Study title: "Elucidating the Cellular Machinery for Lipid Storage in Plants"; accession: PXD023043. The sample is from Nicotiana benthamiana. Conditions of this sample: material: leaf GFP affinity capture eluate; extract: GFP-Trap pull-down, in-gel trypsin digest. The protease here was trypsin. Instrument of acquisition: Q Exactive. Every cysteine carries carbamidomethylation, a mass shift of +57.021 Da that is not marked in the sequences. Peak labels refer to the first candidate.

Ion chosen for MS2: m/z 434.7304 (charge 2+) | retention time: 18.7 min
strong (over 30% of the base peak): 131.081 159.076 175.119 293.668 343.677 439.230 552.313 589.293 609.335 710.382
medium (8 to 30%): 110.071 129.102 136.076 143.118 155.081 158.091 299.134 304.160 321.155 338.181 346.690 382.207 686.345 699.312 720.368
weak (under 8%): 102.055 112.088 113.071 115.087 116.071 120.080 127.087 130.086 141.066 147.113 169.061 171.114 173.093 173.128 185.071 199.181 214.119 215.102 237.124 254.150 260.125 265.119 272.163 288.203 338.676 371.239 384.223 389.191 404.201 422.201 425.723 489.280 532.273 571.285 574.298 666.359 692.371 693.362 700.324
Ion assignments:
| m/z | ion |
|---|---|
| 112.088 | R-NH3 immonium |
| 131.081 | a2 |
| 136.076 | Y immonium |
| 141.066 | b2-H2O |
| 143.118 | internal-GI-CO |
| 155.081 | internal-AT-H2O |
| 158.091 | y1-NH3 |
| 159.076 | b2 |
| 171.114 | internal-GI |
| 173.093 | internal-AT |
| 175.119 | y1 |
| 237.124 | internal-TY-CO |
| 260.125 | b3 |
| 265.119 | internal-TY |
| 299.134 | b4-H2O |
| 321.155 | y2-NH3 |
| 338.181 | y2 |
| 346.690 | y6-H2O²⁺ |
| 382.207 | y7-H2O²⁺ |
| 422.201 | y3-NH3 |
| 425.723 | prec-H2O²⁺ |
| 439.230 | y3 |
| 552.313 | y4 |
| 609.335 | y5 |
| 692.371 | y6-H2O |
| 693.362 | y6-NH3 |
| 710.382 | y6 |
Best hit: SATGITYR [99%]
PTMs: none | Chemical formula: C37H61N11O13 | Calculated mass: 867.4450 Da | Mass error: +1.4 ppm | Backbone bonds with an ion: 6 of 7 | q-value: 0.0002 | Precursor neutral mass: 867.446 Da | Order not fixed by the main ion series: S1-A2